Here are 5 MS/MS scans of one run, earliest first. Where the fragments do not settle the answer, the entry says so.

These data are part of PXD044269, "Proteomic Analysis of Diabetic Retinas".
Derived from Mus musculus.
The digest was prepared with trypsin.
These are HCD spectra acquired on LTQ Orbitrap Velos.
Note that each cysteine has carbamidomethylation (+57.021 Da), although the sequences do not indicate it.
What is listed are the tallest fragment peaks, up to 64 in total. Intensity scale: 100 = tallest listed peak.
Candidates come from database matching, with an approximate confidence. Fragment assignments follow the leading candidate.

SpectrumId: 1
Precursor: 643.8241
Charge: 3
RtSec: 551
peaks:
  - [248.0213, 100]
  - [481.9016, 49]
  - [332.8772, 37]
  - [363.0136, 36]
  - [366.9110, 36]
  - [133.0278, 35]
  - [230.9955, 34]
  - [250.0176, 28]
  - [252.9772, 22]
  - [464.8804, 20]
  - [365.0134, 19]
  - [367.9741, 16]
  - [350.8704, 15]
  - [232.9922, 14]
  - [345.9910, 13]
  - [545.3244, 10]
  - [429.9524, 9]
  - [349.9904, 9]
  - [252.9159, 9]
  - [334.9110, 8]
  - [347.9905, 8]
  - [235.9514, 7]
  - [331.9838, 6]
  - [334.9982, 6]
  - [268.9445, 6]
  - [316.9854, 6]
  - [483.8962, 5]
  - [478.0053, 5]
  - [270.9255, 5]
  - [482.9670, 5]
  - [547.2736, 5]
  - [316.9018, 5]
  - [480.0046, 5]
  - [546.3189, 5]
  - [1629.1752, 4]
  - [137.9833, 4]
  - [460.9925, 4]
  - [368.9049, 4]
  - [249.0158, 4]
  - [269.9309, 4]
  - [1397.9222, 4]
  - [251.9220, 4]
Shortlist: no confident match

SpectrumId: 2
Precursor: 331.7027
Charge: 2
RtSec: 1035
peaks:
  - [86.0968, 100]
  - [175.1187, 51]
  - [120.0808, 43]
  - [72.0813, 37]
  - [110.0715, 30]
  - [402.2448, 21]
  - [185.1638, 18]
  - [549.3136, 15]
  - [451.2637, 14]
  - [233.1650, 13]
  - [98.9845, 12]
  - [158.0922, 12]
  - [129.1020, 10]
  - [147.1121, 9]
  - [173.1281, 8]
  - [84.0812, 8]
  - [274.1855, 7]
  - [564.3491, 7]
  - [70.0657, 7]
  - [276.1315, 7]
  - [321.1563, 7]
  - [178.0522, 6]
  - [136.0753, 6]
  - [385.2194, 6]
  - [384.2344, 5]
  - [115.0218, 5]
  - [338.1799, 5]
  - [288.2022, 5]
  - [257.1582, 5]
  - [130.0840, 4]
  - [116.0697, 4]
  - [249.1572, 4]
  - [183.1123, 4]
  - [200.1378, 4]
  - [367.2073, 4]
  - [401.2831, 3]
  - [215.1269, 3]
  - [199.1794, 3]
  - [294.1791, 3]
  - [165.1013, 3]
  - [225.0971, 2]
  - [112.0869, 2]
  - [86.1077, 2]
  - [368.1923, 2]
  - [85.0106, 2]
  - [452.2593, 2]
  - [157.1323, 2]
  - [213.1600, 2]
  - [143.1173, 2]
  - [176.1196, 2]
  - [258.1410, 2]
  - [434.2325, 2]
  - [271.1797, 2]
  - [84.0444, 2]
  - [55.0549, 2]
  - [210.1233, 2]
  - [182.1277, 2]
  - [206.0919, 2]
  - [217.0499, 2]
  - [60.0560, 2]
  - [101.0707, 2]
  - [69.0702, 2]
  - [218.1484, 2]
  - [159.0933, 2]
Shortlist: unassigned

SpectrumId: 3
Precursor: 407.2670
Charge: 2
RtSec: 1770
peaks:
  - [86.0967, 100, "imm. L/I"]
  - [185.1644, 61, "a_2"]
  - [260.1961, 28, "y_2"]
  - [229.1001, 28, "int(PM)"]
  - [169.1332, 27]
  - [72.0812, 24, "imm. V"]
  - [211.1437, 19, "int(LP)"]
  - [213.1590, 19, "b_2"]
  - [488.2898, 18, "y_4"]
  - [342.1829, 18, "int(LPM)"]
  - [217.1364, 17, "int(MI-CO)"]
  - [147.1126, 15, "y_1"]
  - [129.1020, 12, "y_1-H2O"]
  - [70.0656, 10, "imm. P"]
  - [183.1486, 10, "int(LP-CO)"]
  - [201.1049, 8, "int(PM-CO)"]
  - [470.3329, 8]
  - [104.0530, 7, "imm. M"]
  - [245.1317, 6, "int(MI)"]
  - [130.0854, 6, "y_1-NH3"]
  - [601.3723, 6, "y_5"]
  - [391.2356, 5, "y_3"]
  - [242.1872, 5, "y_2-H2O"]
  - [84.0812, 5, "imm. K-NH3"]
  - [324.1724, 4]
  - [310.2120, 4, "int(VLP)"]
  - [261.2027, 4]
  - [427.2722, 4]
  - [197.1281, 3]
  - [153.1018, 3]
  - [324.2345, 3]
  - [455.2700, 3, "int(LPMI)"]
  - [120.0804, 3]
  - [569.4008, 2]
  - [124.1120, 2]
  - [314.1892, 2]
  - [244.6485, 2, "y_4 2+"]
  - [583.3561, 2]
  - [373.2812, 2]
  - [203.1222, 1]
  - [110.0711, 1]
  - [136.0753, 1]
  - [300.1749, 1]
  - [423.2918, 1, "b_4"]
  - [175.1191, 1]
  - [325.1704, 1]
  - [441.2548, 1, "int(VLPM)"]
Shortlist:
1. LVLPMIK	fair, 80%

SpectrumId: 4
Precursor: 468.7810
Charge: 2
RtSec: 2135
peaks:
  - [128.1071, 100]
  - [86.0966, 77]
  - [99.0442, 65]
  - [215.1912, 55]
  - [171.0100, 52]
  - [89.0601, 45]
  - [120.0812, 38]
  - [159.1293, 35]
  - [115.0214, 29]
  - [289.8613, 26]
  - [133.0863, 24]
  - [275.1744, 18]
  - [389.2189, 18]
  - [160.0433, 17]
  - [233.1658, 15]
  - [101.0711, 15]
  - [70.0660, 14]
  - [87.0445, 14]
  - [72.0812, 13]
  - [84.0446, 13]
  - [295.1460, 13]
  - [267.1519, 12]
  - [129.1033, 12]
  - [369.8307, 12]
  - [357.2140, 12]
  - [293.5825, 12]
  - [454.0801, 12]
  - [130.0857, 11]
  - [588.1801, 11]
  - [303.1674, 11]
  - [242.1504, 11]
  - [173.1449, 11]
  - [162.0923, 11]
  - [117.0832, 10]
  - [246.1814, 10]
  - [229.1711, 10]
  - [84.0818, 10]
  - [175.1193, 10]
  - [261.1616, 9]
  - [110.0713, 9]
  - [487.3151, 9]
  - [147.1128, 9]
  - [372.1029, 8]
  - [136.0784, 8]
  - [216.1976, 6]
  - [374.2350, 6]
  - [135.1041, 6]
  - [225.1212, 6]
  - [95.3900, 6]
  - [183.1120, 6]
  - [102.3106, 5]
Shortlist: not identified

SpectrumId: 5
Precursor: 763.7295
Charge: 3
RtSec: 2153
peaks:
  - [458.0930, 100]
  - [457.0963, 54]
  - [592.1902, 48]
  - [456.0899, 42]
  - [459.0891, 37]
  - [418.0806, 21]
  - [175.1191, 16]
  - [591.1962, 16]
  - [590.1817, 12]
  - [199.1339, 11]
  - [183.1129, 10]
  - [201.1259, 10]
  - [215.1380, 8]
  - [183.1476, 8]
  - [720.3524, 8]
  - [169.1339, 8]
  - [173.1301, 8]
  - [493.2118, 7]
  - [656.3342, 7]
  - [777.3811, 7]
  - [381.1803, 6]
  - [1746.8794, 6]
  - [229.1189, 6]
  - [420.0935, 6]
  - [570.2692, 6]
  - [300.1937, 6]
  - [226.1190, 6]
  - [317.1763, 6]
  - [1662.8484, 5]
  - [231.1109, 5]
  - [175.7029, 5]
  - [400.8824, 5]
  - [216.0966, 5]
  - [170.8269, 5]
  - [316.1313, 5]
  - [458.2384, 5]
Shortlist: unidentified